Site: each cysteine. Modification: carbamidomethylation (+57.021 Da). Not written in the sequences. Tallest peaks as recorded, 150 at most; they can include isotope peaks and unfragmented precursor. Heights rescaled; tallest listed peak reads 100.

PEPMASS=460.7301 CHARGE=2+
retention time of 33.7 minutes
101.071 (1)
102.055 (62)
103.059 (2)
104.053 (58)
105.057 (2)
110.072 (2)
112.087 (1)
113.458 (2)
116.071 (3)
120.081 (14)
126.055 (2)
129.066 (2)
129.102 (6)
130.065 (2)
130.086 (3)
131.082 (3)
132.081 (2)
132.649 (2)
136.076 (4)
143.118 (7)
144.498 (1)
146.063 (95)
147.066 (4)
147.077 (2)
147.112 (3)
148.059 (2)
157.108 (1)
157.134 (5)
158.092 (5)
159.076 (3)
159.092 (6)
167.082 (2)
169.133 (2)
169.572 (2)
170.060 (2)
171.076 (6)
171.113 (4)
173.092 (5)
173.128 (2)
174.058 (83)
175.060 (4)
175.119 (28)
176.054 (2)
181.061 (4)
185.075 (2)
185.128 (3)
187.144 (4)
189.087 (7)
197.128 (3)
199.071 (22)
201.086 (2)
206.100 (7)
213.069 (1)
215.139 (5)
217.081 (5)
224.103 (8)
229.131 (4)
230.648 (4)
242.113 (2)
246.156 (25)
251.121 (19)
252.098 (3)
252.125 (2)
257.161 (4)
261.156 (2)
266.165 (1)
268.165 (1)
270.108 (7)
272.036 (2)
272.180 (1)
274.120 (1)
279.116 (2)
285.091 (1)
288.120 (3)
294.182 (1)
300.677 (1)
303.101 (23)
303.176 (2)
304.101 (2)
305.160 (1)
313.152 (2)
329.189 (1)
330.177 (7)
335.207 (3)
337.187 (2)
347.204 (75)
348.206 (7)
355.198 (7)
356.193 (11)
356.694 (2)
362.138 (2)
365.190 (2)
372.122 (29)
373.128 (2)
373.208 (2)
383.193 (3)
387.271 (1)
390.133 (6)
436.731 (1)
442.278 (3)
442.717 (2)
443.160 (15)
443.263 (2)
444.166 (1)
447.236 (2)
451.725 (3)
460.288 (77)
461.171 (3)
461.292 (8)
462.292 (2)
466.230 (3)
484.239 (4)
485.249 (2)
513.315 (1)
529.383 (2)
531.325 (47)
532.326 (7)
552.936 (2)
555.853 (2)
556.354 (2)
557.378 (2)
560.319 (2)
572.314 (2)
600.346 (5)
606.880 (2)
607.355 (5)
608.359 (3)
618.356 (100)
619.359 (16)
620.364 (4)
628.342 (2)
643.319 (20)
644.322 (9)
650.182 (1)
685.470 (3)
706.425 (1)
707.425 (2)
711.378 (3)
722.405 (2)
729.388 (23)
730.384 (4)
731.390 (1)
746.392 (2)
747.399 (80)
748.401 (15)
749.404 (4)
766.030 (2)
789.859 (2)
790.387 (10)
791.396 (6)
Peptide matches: {"[Acetyl]-MESALTAR": "confident, 99%"}
Elemental formula: C37H65N11O14S
Monoisotopic mass: 919.4433 Da
Taxon: Homo sapiens
Observed mass: 919.446 Da
Stretches of unproven order: none
Fragment ions: 618.36 y6, 146.06 a1, 174.06 b1, 747.40 y7, 347.20 y3, 102.06 immonium E, 104.05 immonium M, 531.33 y5, 372.12 b3-H2O, 175.12 y1, 246.16 y2, 729.39 y7-H2O, 303.10 b2, 199.07 internal ES-H2O, 619.36 y6 13C, 748.40 y7 13C, 443.16 b4-H2O, 270.11 internal ESA-H2O, 189.09 internal ES-CO, 532.33 y5 13C, 330.18 y3-NH3, 348.21 y3 13C, 390.13 b3, 158.09 y1-NH3, 217.08 internal ES, 173.09 internal TA, 157.13 internal AL-CO, 600.35 y6-H2O, 215.14 internal LT, 229.13 y2-NH3, 147.07 a1 13C, 749.40 y7 13C2, 187.14 internal LT-CO, 620.36 y6 13C2, 257.16 y5-H2O^2+, 230.65 y4^2+, 175.06 b1 13C, 159.08 internal SA, 451.73 precursor-H2O^2+, 131.08 internal SA-CO, 185.13 internal AL, 197.13 internal LT-H2O, 442.28 y4-H2O, 288.12 internal ESA, 443.26 y4-NH3, 373.13 b3-H2O 13C, 373.21 internal SALT, 362.14 a3, 105.06 immonium M 13C, 103.06 immonium E 13C, 304.10 b2 13C, 444.17 b4-H2O 13C, 329.19 y3-H2O, 112.09 immonium R-NH3, 300.68 y6-H2O^2+, 285.09 b2-H2O, 157.11 y1-H2O, 266.17 y5^2+, 513.32 y5-H2O

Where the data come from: Origin (species): Homo sapiens. Experimental condition: strain: HUVEC; material: endothelial cell lysate immunoprecipitate; treatment: VEGF; time: 60 min; method: nanoLC-MS/MS Q Exactive, label-free DDA. MS2 fragmentation method: HCD.